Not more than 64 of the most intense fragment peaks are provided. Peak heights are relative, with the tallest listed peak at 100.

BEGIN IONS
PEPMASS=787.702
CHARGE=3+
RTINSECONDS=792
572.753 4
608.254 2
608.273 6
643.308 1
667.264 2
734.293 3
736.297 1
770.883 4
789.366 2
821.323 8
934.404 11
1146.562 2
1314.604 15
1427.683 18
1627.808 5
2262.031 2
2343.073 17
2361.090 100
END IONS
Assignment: VGDEEHPHSGVAVLISNGEDGDK (confidence 0.90)
Modifications: none | Elemental formula: C98H153N29O39 | Theoretical neutral mass: 2360.0880 Da | Intensity explained: 88% | Backbone bonds with an ion: 8 of 22 | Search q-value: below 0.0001 | Protein match: Alpha amylase catalytic region (Amuc_1812, B2UN19) | Location: 411-433 | Order not fixed by the main ion series: G2-H6, P7-V11, N17-K23
Fragment annotation: y(7) (734.29) | y(8) (821.32) | y(9) (934.40) | y(11) (1146.56) | y(22) (2262.03) | b(6) (667.26) | b(11)++ (572.75) | b(12)++ (608.27) | b(13) (1314.60) | b(14) (1427.68) | b(15)++ (770.88) | b(16) (1627.81) | p (2361.09)

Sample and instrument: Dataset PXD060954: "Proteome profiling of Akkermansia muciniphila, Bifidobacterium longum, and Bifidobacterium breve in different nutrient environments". Sample: Akkermansia muciniphila ATCC BAA-835. Sample details: strain: ATCC BAA-835; treatment: monoculture; medium: BHI base medium; material: cell pellet; time: 24 h. Cleaved with trypsin. Data acquired on timsTOF Pro.